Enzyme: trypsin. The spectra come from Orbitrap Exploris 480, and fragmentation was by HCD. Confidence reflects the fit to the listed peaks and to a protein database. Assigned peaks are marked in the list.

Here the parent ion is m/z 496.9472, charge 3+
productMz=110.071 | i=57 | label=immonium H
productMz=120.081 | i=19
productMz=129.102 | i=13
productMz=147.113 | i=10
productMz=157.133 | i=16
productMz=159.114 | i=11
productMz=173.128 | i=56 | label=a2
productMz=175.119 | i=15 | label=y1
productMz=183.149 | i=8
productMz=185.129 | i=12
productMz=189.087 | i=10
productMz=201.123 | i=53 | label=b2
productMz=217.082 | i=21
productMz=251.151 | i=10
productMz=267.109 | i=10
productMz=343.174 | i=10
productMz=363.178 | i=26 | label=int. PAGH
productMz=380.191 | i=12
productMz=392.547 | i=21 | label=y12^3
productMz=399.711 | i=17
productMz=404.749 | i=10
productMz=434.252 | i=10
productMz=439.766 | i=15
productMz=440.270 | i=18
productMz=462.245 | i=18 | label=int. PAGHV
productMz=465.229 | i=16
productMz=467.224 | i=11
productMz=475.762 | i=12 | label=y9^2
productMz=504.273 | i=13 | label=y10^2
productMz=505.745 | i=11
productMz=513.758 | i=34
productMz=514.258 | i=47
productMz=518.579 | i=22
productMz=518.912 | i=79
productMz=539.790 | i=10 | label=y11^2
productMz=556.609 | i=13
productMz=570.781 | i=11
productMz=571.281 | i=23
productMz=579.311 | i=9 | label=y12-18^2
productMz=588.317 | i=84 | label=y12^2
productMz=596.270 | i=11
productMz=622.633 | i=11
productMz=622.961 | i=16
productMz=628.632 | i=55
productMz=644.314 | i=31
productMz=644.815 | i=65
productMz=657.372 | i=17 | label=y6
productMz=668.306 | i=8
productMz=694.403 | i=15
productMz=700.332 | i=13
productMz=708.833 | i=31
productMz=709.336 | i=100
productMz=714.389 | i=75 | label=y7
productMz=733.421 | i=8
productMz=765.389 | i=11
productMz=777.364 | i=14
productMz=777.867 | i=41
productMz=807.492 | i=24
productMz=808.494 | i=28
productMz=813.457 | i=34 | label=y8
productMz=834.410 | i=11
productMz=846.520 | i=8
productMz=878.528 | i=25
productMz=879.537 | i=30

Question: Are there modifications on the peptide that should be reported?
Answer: No, none to report.

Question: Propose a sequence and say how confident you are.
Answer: SLLPAGHVGPGTVQR (prob. 99%)